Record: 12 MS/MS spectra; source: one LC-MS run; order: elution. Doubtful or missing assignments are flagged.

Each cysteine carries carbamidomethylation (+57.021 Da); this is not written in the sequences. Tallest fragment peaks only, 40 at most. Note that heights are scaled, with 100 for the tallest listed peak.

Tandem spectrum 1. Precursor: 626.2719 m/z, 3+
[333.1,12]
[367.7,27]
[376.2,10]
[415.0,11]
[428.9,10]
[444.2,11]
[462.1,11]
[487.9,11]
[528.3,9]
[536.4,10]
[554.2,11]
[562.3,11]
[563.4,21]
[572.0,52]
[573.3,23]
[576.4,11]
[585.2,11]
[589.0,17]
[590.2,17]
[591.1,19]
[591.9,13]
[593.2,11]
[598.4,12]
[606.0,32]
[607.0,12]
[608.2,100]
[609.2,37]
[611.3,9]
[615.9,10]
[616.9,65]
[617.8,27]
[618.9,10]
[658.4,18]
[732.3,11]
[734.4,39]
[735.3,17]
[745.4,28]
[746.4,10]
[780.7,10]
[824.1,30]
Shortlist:
1) NDSADHPGYNAPGGYQGR selected as M+1, probability 0.65
2) other, probability 0.35
Marked peaks:
[333.1,12] "n/a"
[367.7,27] "n/a"
[376.2,10] "n/a"
[415.0,11] "n/a"
[428.9,10] "n/a"
[444.2,11] "n/a"
[462.1,11] "n/a"
[487.9,11] "n/a"
[528.3,9] "n/a"
[536.4,10] "b10^2"
[554.2,11] "n/a"
[562.3,11] "n/a"
[563.4,21] "n/a"
[572.0,52] "b11^2"
[573.3,23] "n/a"
[576.4,11] "n/a"
[585.2,11] "n/a"
[589.0,17] "n/a"
[590.2,17] "n/a"
[591.1,19] "n/a"
[591.9,13] "n/a"
[593.2,11] "n/a"
[598.4,12] "n/a"
[606.0,32] "n/a"
[607.0,12] "n/a"
[608.2,100] "n/a"
[609.2,37] "n/a"
[611.3,9] "n/a"
[615.9,10] "n/a"
[616.9,65] "n/a"
[617.8,27] "n/a"
[618.9,10] "n/a"
[658.4,18] "n/a"
[732.3,11] "n/a"
[734.4,39] "y7"
[735.3,17] "y7 iso1"
[745.4,28] "n/a"
[746.4,10] "n/a"
[780.7,10] "y15^2"
[824.1,30] "y16^2"

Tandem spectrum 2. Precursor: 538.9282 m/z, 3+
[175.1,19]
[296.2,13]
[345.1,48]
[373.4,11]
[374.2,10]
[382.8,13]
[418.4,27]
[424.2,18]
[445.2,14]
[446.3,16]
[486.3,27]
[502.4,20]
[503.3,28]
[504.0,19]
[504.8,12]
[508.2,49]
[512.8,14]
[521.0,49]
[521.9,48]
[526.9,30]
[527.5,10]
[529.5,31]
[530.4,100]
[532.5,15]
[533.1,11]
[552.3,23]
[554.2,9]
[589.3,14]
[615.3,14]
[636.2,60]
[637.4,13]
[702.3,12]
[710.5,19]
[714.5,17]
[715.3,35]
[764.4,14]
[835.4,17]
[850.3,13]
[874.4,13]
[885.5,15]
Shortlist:
1) GHMNNVSCVLFHAK selected as M+1, probability 0.90
PTMs: only the fixed ones
Explained intensity: 10%
Marked peaks:
[175.1,19] "n/a"
[296.2,13] "n/a"
[345.1,48] "n/a"
[373.4,11] "n/a"
[374.2,10] "n/a"
[382.8,13] "n/a"
[418.4,27] "n/a"
[424.2,18] "n/a"
[445.2,14] "n/a"
[446.3,16] "n/a"
[486.3,27] "n/a"
[502.4,20] "y4"
[503.3,28] "n/a"
[504.0,19] "n/a"
[504.8,12] "n/a"
[508.2,49] "n/a"
[512.8,14] "n/a"
[521.0,49] "n/a"
[521.9,48] "n/a"
[526.9,30] "n/a"
[527.5,10] "n/a"
[529.5,31] "n/a"
[530.4,100] "n/a"
[532.5,15] "n/a"
[533.1,11] "n/a"
[552.3,23] "n/a"
[554.2,9] "b5"
[589.3,14] "n/a"
[615.3,14] "y5"
[636.2,60] "n/a"
[637.4,13] "n/a"
[702.3,12] "n/a"
[710.5,19] "y12^2"
[714.5,17] "y6"
[715.3,35] "n/a"
[764.4,14] "n/a"
[835.4,17] "n/a"
[850.3,13] "n/a"
[874.4,13] "y7"
[885.5,15] "n/a"

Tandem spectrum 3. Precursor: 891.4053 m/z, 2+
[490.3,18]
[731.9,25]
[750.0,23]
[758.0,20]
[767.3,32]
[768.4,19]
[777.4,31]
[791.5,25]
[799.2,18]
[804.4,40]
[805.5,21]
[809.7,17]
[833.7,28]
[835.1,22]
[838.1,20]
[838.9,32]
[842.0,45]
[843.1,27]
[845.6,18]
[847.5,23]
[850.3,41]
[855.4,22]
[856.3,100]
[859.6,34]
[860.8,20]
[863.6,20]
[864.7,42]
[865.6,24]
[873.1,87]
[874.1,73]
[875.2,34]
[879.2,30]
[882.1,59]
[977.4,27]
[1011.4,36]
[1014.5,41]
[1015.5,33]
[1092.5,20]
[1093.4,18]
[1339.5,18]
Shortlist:
1) VVNECSDAETWLTEK selected as M+1, probability 0.99
PTMs: only the fixed ones
Explained intensity: 18%
Marked peaks:
[490.3,18] "y4"
[731.9,25] "n/a"
[750.0,23] "n/a"
[758.0,20] "n/a"
[767.3,32] "n/a"
[768.4,19] "n/a"
[777.4,31] "y6"
[791.5,25] "n/a"
[799.2,18] "n/a"
[804.4,40] "b7"
[805.5,21] "b7 iso1"
[809.7,17] "n/a"
[833.7,28] "n/a"
[835.1,22] "n/a"
[838.1,20] "n/a"
[838.9,32] "n/a"
[842.0,45] "n/a"
[843.1,27] "n/a"
[845.6,18] "n/a"
[847.5,23] "n/a"
[850.3,41] "n/a"
[855.4,22] "n/a"
[856.3,100] "n/a"
[859.6,34] "n/a"
[860.8,20] "n/a"
[863.6,20] "n/a"
[864.7,42] "n/a"
[865.6,24] "n/a"
[873.1,87] "n/a"
[874.1,73] "n/a"
[875.2,34] "n/a"
[879.2,30] "n/a"
[882.1,59] "precursor-18^2"
[977.4,27] "y8"
[1011.4,36] "n/a"
[1014.5,41] "n/a"
[1015.5,33] "n/a"
[1092.5,20] "y9"
[1093.4,18] "n/a"
[1339.5,18] "y11"

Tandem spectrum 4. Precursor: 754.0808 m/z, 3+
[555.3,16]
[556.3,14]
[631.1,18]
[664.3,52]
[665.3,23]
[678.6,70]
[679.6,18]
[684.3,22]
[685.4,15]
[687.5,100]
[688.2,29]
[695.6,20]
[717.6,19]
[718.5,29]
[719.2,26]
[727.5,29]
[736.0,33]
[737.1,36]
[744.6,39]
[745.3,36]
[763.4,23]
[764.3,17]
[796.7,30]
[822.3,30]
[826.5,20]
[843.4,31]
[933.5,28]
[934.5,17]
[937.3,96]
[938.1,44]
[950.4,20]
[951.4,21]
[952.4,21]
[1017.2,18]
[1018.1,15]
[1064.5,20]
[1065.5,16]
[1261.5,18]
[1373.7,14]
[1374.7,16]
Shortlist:
1) LLCPALSAPVVHGVISAAAAADR selected as M+1, probability 0.45
2) other, probability 0.55
Marked peaks:
[555.3,16] "b5"
[556.3,14] "n/a"
[631.1,18] "n/a"
[664.3,52] "n/a"
[665.3,23] "n/a"
[678.6,70] "y21^3"
[679.6,18] "n/a"
[684.3,22] "n/a"
[685.4,15] "n/a"
[687.5,100] "n/a"
[688.2,29] "n/a"
[695.6,20] "n/a"
[717.6,19] "y15^2"
[718.5,29] "n/a"
[719.2,26] "n/a"
[727.5,29] "n/a"
[736.0,33] "n/a"
[737.1,36] "n/a"
[744.6,39] "n/a"
[745.3,36] "n/a"
[763.4,23] "n/a"
[764.3,17] "n/a"
[796.7,30] "y17^2"
[822.3,30] "n/a"
[826.5,20] "b8"
[843.4,31] "b17^2"
[933.5,28] "n/a"
[934.5,17] "n/a"
[937.3,96] "y20^2"
[938.1,44] "n/a"
[950.4,20] "b20^2"
[951.4,21] "n/a"
[952.4,21] "n/a"
[1017.2,18] "y21^2"
[1018.1,15] "n/a"
[1064.5,20] "n/a"
[1065.5,16] "n/a"
[1261.5,18] "n/a"
[1373.7,14] "n/a"
[1374.7,16] "n/a"

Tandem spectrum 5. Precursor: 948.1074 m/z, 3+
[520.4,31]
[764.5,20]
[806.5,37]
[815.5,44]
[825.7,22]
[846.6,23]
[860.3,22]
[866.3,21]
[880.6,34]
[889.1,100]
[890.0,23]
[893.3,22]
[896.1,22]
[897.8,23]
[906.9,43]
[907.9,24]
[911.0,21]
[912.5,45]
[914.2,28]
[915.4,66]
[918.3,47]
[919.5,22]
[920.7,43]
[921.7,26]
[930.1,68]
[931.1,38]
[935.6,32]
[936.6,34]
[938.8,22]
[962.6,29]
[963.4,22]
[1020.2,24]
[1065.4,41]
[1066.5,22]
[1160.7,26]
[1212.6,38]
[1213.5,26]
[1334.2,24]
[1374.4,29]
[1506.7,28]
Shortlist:
1) SFQCPPGHYNGLASLFFNTNDDAIR selected as M+1, probability 0.60
2) other, probability 0.40
Marked peaks:
[520.4,31] "n/a"
[764.5,20] "n/a"
[806.5,37] "b15-18^2"
[815.5,44] "b15^2"
[825.7,22] "n/a"
[846.6,23] "n/a"
[860.3,22] "n/a"
[866.3,21] "n/a"
[880.6,34] "n/a"
[889.1,100] "b16^2"
[890.0,23] "n/a"
[893.3,22] "b8-18"
[896.1,22] "n/a"
[897.8,23] "n/a"
[906.9,43] "n/a"
[907.9,24] "n/a"
[911.0,21] "n/a"
[912.5,45] "n/a"
[914.2,28] "n/a"
[915.4,66] "n/a"
[918.3,47] "y8"
[919.5,22] "y8 iso1"
[920.7,43] "n/a"
[921.7,26] "n/a"
[930.1,68] "n/a"
[931.1,38] "n/a"
[935.6,32] "n/a"
[936.6,34] "n/a"
[938.8,22] "n/a"
[962.6,29] "b17^2"
[963.4,22] "n/a"
[1020.2,24] "n/a"
[1065.4,41] "y9"
[1066.5,22] "y9 iso1"
[1160.7,26] "n/a"
[1212.6,38] "y10"
[1213.5,26] "y10 iso1"
[1334.2,24] "b24^2"
[1374.4,29] "n/a"
[1506.7,28] "n/a"

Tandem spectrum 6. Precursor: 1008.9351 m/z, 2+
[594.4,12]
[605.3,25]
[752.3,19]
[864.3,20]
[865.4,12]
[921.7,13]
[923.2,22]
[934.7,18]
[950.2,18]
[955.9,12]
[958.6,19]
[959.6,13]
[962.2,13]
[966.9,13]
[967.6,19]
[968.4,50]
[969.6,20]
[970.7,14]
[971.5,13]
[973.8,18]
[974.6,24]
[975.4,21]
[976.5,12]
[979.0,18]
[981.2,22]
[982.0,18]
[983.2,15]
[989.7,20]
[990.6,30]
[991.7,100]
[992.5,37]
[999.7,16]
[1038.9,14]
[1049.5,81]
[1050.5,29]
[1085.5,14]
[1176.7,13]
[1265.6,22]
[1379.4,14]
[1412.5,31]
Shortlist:
1) GDPSDDFSFPSLFPDAM[Oxidation]R, probability 0.90
PTMs: oxidation on M17
Precursor mass error: -0.7 ppm
Explained intensity: 34%
Marked peaks:
[594.4,12] "n/a"
[605.3,25] "y5"
[752.3,19] "y6"
[864.3,20] "n/a"
[865.4,12] "y7"
[921.7,13] "n/a"
[923.2,22] "y16^2"
[934.7,18] "n/a"
[950.2,18] "n/a"
[955.9,12] "n/a"
[958.6,19] "n/a"
[959.6,13] "n/a"
[962.2,13] "n/a"
[966.9,13] "n/a"
[967.6,19] "n/a"
[968.4,50] "b9"
[969.6,20] "b9 iso1"
[970.7,14] "n/a"
[971.5,13] "n/a"
[973.8,18] "n/a"
[974.6,24] "n/a"
[975.4,21] "n/a"
[976.5,12] "n/a"
[979.0,18] "n/a"
[981.2,22] "n/a"
[982.0,18] "n/a"
[983.2,15] "n/a"
[989.7,20] "n/a"
[990.6,30] "n/a"
[991.7,100] "n/a"
[992.5,37] "n/a"
[999.7,16] "n/a"
[1038.9,14] "n/a"
[1049.5,81] "y9"
[1050.5,29] "y9 iso1"
[1085.5,14] "n/a"
[1176.7,13] "n/a"
[1265.6,22] "b12 or y11-18"
[1379.4,14] "n/a"
[1412.5,31] "b13"

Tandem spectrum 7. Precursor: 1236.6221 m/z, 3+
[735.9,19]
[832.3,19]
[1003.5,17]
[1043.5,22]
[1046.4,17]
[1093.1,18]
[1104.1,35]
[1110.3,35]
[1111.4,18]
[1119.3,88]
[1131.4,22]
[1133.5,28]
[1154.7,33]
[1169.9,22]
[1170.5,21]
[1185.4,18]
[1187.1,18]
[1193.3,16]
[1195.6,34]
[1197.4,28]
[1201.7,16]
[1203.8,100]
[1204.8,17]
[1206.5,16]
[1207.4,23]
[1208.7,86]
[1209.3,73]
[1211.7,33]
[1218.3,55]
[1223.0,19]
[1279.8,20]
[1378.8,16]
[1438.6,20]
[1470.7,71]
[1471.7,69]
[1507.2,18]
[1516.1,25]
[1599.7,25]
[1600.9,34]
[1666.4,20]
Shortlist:
1) IAGLHQNNSIESINITDTWEPLEEGLNVLETTR selected as M+1, probability 0.45
2) IAGLHQNN[Deamidated]SIESINITDTWEPLEEGLNVLETTR, probability 0.05
3) other, probability 0.50
Marked peaks (top candidate):
[735.9,19] "y13^2"
[832.3,19] "y7"
[1003.5,17] "n/a"
[1043.5,22] "n/a"
[1046.4,17] "n/a"
[1093.1,18] "n/a"
[1104.1,35] "n/a"
[1110.3,35] "n/a"
[1111.4,18] "n/a"
[1119.3,88] "b20^2"
[1131.4,22] "y10"
[1133.5,28] "n/a"
[1154.7,33] "n/a"
[1169.9,22] "n/a"
[1170.5,21] "n/a"
[1185.4,18] "n/a"
[1187.1,18] "n/a"
[1193.3,16] "n/a"
[1195.6,34] "n/a"
[1197.4,28] "n/a"
[1201.7,16] "n/a"
[1203.8,100] "n/a"
[1204.8,17] "n/a"
[1206.5,16] "n/a"
[1207.4,23] "n/a"
[1208.7,86] "n/a"
[1209.3,73] "n/a"
[1211.7,33] "n/a"
[1218.3,55] "n/a"
[1223.0,19] "n/a"
[1279.8,20] "b23-18^2"
[1378.8,16] "n/a"
[1438.6,20] "b26^2"
[1470.7,71] "y13"
[1471.7,69] "y13 iso1"
[1507.2,18] "n/a"
[1516.1,25] "n/a"
[1599.7,25] "y14"
[1600.9,34] "n/a"
[1666.4,20] "n/a"

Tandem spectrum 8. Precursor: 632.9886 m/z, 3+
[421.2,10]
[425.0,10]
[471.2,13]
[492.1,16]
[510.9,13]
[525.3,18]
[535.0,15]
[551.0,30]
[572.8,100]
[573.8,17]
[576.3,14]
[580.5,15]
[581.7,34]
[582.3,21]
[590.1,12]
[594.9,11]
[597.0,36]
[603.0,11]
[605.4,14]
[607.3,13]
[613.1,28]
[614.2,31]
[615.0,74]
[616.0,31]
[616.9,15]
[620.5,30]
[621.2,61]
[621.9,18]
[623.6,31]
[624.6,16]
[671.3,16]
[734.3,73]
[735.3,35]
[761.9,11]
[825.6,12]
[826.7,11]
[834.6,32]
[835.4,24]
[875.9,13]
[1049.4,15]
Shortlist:
1) IDLESLYQSLLEDTEK selected as M+1, probability 0.90
PTMs: none
Explained intensity: 43%
Marked peaks:
[421.2,10] "n/a"
[425.0,10] "n/a"
[471.2,13] "b4"
[492.1,16] "y4"
[510.9,13] "n/a"
[525.3,18] "b9^2"
[535.0,15] "n/a"
[551.0,30] "n/a"
[572.8,100] "b10-18^2"
[573.8,17] "n/a"
[576.3,14] "n/a"
[580.5,15] "n/a"
[581.7,34] "b10^2"
[582.3,21] "n/a"
[590.1,12] "n/a"
[594.9,11] "n/a"
[597.0,36] "n/a"
[603.0,11] "n/a"
[605.4,14] "n/a"
[607.3,13] "n/a"
[613.1,28] "n/a"
[614.2,31] "n/a"
[615.0,74] "n/a"
[616.0,31] "n/a"
[616.9,15] "n/a"
[620.5,30] "n/a"
[621.2,61] "y5"
[621.9,18] "n/a"
[623.6,31] "n/a"
[624.6,16] "n/a"
[671.3,16] "b6"
[734.3,73] "y6"
[735.3,35] "y6 iso1"
[761.9,11] "n/a"
[825.6,12] "n/a"
[826.7,11] "n/a"
[834.6,32] "y14^2"
[835.4,24] "n/a"
[875.9,13] "b15^2"
[1049.4,15] "b9"

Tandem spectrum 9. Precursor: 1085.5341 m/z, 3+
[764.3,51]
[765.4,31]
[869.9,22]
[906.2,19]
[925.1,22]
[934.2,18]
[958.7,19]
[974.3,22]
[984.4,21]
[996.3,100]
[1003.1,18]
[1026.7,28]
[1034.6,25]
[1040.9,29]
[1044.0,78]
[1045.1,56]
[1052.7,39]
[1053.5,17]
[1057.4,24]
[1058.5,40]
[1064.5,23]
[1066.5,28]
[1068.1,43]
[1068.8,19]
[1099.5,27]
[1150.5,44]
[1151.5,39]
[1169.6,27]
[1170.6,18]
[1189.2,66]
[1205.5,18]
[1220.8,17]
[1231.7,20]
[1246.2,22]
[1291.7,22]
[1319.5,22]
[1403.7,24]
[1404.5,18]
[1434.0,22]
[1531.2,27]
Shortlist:
1) LAGFTPFLSAVDALNQCNAISEGIMTDELR selected as M+1, probability 0.60
2) other, probability 0.40
Marked peaks:
[764.3,51] "y6"
[765.4,31] "y6 iso1"
[869.9,22] "n/a"
[906.2,19] "n/a"
[925.1,22] "n/a"
[934.2,18] "y8 or b9"
[958.7,19] "n/a"
[974.3,22] "n/a"
[984.4,21] "n/a"
[996.3,100] "b19^2"
[1003.1,18] "n/a"
[1026.7,28] "n/a"
[1034.6,25] "n/a"
[1040.9,29] "n/a"
[1044.0,78] "n/a"
[1045.1,56] "n/a"
[1052.7,39] "b20^2"
[1053.5,17] "n/a"
[1057.4,24] "n/a"
[1058.5,40] "n/a"
[1064.5,23] "n/a"
[1066.5,28] "y19-18^2"
[1068.1,43] "n/a"
[1068.8,19] "n/a"
[1099.5,27] "n/a"
[1150.5,44] "y10"
[1151.5,39] "y10 iso1"
[1169.6,27] "n/a"
[1170.6,18] "n/a"
[1189.2,66] "b23^2"
[1205.5,18] "n/a"
[1220.8,17] "n/a"
[1231.7,20] "n/a"
[1246.2,22] "n/a"
[1291.7,22] "n/a"
[1319.5,22] "n/a"
[1403.7,24] "b14"
[1404.5,18] "b14 iso1"
[1434.0,22] "n/a"
[1531.2,27] "b29-18^2"

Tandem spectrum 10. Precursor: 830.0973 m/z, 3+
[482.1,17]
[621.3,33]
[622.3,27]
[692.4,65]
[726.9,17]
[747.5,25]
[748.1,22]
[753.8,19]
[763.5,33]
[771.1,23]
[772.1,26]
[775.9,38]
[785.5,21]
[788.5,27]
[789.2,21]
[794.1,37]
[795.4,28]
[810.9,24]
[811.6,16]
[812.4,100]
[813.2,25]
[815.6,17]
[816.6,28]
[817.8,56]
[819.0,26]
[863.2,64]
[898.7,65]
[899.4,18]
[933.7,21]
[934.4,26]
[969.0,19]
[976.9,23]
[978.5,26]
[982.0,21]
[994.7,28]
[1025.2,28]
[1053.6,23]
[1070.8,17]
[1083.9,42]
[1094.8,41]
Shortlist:
1) VDPSTPGSDVAAETAAALAAASLVFR selected as M+1, probability 0.60
2) other, probability 0.40
Marked peaks:
[482.1,17] "n/a"
[621.3,33] "y5"
[622.3,27] "n/a"
[692.4,65] "y6"
[726.9,17] "n/a"
[747.5,25] "n/a"
[748.1,22] "n/a"
[753.8,19] "n/a"
[763.5,33] "y7"
[771.1,23] "b17^2"
[772.1,26] "n/a"
[775.9,38] "n/a"
[785.5,21] "n/a"
[788.5,27] "n/a"
[789.2,21] "n/a"
[794.1,37] "n/a"
[795.4,28] "n/a"
[810.9,24] "n/a"
[811.6,16] "n/a"
[812.4,100] "n/a"
[813.2,25] "n/a"
[815.6,17] "n/a"
[816.6,28] "y17^2"
[817.8,56] "n/a"
[819.0,26] "n/a"
[863.2,64] "b19^2"
[898.7,65] "b20^2"
[899.4,18] "n/a"
[933.7,21] "n/a"
[934.4,26] "b21^2"
[969.0,19] "n/a"
[976.9,23] "n/a"
[978.5,26] "n/a"
[982.0,21] "n/a"
[994.7,28] "y21^2"
[1025.2,28] "b23-18^2"
[1053.6,23] "n/a"
[1070.8,17] "n/a"
[1083.9,42] "b24^2"
[1094.8,41] "n/a"

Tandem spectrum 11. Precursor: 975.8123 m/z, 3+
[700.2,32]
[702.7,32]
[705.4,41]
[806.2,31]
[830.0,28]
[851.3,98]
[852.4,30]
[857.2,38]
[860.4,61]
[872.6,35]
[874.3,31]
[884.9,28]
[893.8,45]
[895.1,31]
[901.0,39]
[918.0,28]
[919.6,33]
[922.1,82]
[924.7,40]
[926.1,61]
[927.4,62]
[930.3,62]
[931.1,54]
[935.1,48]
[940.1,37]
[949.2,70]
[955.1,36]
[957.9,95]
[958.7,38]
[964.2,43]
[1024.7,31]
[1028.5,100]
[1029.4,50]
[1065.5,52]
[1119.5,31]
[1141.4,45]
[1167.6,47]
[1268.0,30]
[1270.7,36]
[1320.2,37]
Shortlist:
1) QLQSLQEGGSASGFVAEVATLFIDDADR selected as M+1, probability 0.60
2) other, probability 0.40
Marked peaks:
[700.2,32] "n/a"
[702.7,32] "n/a"
[705.4,41] "n/a"
[806.2,31] "n/a"
[830.0,28] "n/a"
[851.3,98] "y7"
[852.4,30] "y7 iso1"
[857.2,38] "n/a"
[860.4,61] "n/a"
[872.6,35] "n/a"
[874.3,31] "n/a"
[884.9,28] "n/a"
[893.8,45] "n/a"
[895.1,31] "b18^2"
[901.0,39] "n/a"
[918.0,28] "n/a"
[919.6,33] "n/a"
[922.1,82] "n/a"
[924.7,40] "n/a"
[926.1,61] "n/a"
[927.4,62] "n/a"
[930.3,62] "b19^2"
[931.1,54] "n/a"
[935.1,48] "n/a"
[940.1,37] "n/a"
[949.2,70] "y18^2"
[955.1,36] "n/a"
[957.9,95] "n/a"
[958.7,38] "n/a"
[964.2,43] "y8"
[1024.7,31] "n/a"
[1028.5,100] "b10"
[1029.4,50] "b10 iso1"
[1065.5,52] "y9"
[1119.5,31] "n/a"
[1141.4,45] "n/a"
[1167.6,47] "b23^2"
[1268.0,30] "n/a"
[1270.7,36] "n/a"
[1320.2,37] "n/a"

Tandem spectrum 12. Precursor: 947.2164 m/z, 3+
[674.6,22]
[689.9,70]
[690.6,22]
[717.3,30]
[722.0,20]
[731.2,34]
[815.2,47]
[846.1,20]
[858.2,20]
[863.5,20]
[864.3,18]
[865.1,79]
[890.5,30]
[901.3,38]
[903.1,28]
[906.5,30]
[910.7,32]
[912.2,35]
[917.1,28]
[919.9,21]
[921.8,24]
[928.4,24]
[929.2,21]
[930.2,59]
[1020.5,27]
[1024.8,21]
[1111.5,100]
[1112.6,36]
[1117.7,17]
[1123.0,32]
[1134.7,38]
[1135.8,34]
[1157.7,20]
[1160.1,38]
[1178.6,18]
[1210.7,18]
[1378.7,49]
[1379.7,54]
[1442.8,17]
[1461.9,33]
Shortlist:
1) ELAASVPAEAVPVLLPAVPAQVLLDSLR selected as M+1, probability 0.90
PTMs: none
Explained intensity: 39%
Marked peaks:
[674.6,22] "b14^2"
[689.9,70] "y13^2"
[690.6,22] "n/a"
[717.3,30] "n/a"
[722.0,20] "b15-18^2"
[731.2,34] "b15^2"
[815.2,47] "y7 or b17^2"
[846.1,20] "n/a"
[858.2,20] "n/a"
[863.5,20] "n/a"
[864.3,18] "n/a"
[865.1,79] "n/a"
[890.5,30] "n/a"
[901.3,38] "y17^2"
[903.1,28] "n/a"
[906.5,30] "n/a"
[910.7,32] "n/a"
[912.2,35] "n/a"
[917.1,28] "n/a"
[919.9,21] "n/a"
[921.8,24] "n/a"
[928.4,24] "n/a"
[929.2,21] "n/a"
[930.2,59] "n/a"
[1020.5,27] "b11-18"
[1024.8,21] "n/a"
[1111.5,100] "y10"
[1112.6,36] "y10 iso1"
[1117.7,17] "n/a"
[1123.0,32] "n/a"
[1134.7,38] "y22^2"
[1135.8,34] "n/a"
[1157.7,20] "n/a"
[1160.1,38] "n/a"
[1178.6,18] "n/a"
[1210.7,18] "y11"
[1378.7,49] "y13"
[1379.7,54] "n/a"
[1442.8,17] "b15-18"
[1461.9,33] "n/a"

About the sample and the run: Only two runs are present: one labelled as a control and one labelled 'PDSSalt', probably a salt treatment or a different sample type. Enzymatic digestion was performed using trypsin. The fragments were produced by CID. The fragment scans are low resolution (about ±0.5 m/z).